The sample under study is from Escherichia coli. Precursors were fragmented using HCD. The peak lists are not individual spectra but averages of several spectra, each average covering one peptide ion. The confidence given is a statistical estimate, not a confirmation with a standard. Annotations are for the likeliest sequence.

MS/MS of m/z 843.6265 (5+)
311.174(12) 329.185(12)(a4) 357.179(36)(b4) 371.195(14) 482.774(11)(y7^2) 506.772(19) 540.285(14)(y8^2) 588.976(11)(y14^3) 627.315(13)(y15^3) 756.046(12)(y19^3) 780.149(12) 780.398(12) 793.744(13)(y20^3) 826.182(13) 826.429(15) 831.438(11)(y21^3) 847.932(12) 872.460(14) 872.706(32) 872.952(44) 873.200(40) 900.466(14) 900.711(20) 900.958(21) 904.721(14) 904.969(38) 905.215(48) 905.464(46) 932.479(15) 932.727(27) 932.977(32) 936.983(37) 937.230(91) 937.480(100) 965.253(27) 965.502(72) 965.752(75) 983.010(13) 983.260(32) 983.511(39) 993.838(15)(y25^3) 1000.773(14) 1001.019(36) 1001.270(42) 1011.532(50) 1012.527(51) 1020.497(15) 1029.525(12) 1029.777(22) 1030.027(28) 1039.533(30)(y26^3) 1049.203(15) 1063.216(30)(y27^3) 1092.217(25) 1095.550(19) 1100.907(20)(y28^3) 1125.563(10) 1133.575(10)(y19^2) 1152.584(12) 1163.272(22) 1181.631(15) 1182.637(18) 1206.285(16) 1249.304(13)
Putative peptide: VDAAIEESVIAHMNELLIALSDDAELSREDRYTLQQR [strong, 90%]
Explained intensity: 14%